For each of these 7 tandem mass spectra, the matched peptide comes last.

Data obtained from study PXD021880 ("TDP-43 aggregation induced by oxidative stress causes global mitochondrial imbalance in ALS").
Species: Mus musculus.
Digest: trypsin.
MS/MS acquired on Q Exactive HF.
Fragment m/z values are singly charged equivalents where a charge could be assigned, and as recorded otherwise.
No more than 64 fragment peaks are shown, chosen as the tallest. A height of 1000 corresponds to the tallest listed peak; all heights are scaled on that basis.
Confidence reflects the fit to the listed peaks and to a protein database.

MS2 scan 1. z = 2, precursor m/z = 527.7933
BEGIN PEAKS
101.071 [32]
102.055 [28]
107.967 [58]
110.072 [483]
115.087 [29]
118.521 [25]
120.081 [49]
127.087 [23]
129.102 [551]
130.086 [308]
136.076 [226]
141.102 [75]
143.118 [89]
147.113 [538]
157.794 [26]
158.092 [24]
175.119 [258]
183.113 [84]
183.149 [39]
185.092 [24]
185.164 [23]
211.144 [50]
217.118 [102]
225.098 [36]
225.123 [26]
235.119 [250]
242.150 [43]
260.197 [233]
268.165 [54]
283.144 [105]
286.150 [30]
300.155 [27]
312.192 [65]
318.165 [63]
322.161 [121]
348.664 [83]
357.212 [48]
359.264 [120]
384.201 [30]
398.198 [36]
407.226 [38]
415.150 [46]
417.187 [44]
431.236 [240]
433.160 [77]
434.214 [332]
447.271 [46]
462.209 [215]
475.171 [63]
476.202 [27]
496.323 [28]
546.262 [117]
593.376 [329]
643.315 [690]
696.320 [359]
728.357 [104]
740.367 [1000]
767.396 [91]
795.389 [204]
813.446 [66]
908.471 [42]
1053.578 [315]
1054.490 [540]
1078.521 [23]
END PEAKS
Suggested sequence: [Gln->pyro-Glu]-QVNHPHVIK, confident
Calculated monoisotopic mass: 1053.5720 Da
Matched intensity: 43%
Cleavages seen: 5 of 8
Peak labels: {"101.071": "imm(Q)", "110.072": "imm(H)", "129.102": "y1-H2O", "130.086": "y1-NH3", "147.113": "y1", "183.113": "a2", "260.197": "y2", "348.664": "b6(2+)", "359.264": "y3", "398.198": "b7(2+)", "434.214": "a4", "447.271": "internal-PHVI", "462.209": "b4", "496.323": "y4", "593.376": "y5", "696.320": "b6", "767.396": "a7", "795.389": "b7", "908.471": "b8"}

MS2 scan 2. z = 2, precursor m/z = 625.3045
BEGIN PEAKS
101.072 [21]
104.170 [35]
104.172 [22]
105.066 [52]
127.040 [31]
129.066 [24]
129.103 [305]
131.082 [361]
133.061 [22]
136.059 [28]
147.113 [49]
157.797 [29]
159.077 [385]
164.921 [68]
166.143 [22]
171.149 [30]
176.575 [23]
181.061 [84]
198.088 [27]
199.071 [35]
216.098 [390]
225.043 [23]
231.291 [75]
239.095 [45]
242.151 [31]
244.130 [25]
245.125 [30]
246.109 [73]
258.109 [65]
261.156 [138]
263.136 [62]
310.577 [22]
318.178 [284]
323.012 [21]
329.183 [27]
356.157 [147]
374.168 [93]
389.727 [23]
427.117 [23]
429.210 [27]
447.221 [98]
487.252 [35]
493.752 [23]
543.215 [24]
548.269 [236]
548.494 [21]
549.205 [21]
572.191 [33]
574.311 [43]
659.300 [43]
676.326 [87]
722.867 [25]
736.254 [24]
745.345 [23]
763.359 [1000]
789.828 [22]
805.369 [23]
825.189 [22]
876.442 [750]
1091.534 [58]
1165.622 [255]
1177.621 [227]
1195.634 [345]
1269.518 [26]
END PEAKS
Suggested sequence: SASQLSQTEGGGK, confident
Calculated monoisotopic mass: 1248.5946 Da
Matched intensity: 70%
Cleavages seen: 10 of 12
Peak labels: {"101.072": "imm(Q)", "129.103": "y1-H2O", "131.082": "a2", "147.113": "y1", "159.077": "b2", "198.088": "internal-SQ-H2O", "216.098": "internal-SQ", "242.151": "internal-QL", "244.130": "y3-NH3", "246.109": "b3", "261.156": "y3", "318.178": "y4", "329.183": "internal-SQL", "356.157": "b4-H2O", "374.168": "b4", "429.210": "y5-H2O", "447.221": "y5", "487.252": "b5", "493.752": "y10-H2O(2+)", "548.269": "y6", "659.300": "y7-NH3", "676.326": "y7", "745.345": "y8-H2O", "763.359": "y8", "876.442": "y9", "1091.534": "y11"}

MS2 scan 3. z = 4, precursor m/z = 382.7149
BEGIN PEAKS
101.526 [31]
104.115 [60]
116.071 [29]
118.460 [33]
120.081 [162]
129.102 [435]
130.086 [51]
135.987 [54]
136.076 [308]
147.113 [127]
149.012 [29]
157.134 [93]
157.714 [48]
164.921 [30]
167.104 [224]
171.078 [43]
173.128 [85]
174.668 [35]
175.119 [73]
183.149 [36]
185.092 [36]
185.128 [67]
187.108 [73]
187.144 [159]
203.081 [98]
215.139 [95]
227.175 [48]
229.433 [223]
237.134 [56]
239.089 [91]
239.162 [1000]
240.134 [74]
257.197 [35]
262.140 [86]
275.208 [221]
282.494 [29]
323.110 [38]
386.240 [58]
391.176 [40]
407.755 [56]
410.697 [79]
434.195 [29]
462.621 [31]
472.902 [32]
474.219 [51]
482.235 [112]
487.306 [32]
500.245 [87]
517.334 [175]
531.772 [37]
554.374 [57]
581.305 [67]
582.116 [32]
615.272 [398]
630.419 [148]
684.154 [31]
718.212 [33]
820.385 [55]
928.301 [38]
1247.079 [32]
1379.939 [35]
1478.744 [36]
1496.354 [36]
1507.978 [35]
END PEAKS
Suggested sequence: VDVREDPSILEKK, fairly confident
Calculated monoisotopic mass: 1526.8304 Da
Matched intensity: 23%
Cleavages seen: 5 of 12
Peak labels: {"129.102": "y1-H2O", "130.086": "y1-NH3", "147.113": "y1", "187.108": "a2", "257.197": "y2-H2O", "275.208": "y2", "386.240": "y3-H2O", "407.755": "y7(2+)", "517.334": "y4", "581.305": "b5-H2O", "630.419": "y5"}

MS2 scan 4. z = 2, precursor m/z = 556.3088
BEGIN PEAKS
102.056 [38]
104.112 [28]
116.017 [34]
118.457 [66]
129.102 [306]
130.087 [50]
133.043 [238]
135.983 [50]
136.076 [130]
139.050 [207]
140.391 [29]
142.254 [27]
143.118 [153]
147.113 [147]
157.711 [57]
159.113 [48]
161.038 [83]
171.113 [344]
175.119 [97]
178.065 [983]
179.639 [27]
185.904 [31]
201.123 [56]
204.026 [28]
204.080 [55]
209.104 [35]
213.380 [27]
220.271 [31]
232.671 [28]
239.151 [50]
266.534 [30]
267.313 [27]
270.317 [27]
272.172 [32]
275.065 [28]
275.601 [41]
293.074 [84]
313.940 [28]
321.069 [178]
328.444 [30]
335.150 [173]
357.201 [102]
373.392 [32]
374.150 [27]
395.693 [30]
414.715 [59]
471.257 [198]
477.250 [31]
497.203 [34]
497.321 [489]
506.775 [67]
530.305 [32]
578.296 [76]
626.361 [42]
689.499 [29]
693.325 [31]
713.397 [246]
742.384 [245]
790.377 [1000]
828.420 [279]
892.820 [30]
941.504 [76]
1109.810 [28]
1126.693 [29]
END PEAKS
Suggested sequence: VALDSEPKPR, confident
Calculated monoisotopic mass: 1110.6033 Da
Matched intensity: 30%
Cleavages seen: 8 of 9
Peak labels: {"102.056": "imm(E)", "143.118": "a2", "171.113": "b2", "175.119": "y1", "272.172": "y2", "357.201": "y6(2+)", "414.715": "y7(2+)", "471.257": "y8(2+)", "497.321": "y4", "506.775": "y9(2+)", "626.361": "y5", "713.397": "y6", "828.420": "y7", "941.504": "y8"}

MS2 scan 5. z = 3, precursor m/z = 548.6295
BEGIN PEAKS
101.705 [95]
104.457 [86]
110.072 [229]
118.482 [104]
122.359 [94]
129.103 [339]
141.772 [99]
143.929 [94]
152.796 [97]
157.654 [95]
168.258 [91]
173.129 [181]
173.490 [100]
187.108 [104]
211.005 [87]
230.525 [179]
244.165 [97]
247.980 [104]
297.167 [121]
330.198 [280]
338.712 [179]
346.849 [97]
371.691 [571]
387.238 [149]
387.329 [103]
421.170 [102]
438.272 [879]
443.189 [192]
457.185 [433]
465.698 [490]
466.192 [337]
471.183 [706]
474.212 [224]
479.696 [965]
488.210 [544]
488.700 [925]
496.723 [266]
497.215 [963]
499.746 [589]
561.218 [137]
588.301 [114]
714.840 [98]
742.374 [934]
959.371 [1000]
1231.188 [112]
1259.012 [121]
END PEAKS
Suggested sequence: KKQPPPPEPGPEQSK, fairly confident
Calculated monoisotopic mass: 1642.8679 Da
Matched intensity: 18%
Cleavages seen: 5 of 14
Peak labels: {"129.103": "b2(2+)", "330.198": "b6-NH3(2+)", "338.712": "b6(2+)", "371.691": "y7(2+)", "387.238": "b7(2+)", "588.301": "y5", "742.374": "y7"}

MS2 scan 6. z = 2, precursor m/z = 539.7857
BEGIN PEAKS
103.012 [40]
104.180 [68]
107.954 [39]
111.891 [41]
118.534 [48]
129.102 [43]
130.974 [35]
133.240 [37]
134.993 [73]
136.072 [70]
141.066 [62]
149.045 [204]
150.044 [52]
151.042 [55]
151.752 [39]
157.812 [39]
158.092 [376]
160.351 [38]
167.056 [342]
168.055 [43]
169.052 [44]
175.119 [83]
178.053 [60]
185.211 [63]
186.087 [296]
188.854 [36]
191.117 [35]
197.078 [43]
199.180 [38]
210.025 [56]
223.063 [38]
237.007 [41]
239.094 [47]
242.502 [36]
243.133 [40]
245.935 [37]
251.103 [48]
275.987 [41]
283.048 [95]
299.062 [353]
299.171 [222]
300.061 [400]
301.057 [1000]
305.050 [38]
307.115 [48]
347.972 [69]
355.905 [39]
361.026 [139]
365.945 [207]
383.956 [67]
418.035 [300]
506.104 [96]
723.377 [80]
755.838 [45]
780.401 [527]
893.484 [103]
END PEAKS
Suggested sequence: NALGSSFVGAR, fairly confident
Calculated monoisotopic mass: 1077.5567 Da
Matched intensity: 25%
Cleavages seen: 4 of 10
Peak labels: {"158.092": "a2", "175.119": "y1", "186.087": "b2", "299.171": "b3", "723.377": "y7", "780.401": "y8", "893.484": "y9"}

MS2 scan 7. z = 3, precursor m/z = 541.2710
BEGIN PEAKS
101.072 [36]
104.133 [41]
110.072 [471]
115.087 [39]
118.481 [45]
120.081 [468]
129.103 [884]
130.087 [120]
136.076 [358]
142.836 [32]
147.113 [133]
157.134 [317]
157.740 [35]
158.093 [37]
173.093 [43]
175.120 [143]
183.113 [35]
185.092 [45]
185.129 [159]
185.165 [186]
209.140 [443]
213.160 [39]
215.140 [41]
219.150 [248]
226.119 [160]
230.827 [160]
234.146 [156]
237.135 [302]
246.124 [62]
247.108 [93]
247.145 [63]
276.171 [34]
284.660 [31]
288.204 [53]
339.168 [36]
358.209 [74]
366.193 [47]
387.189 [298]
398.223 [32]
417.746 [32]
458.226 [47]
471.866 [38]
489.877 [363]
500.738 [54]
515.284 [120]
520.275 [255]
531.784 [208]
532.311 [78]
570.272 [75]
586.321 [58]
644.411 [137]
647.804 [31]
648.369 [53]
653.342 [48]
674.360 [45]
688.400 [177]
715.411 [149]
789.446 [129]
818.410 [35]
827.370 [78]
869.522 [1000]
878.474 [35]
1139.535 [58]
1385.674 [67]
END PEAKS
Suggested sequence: HVFVGGDDFKSGQTK, fairly confident
Calculated monoisotopic mass: 1620.7896 Da
Matched intensity: 38%
Cleavages seen: 6 of 14
Peak labels: {"101.072": "imm(Q)", "110.072": "imm(H)", "120.081": "imm(F)", "129.103": "y1-H2O", "130.087": "y1-NH3", "147.113": "y1", "209.140": "a2", "237.135": "b2", "358.209": "y3-H2O", "366.193": "b3-H2O", "398.223": "y7(2+)", "520.275": "y5", "570.272": "y11(2+)", "648.369": "y6", "827.370": "b8", "1139.535": "y11", "1385.674": "y13"}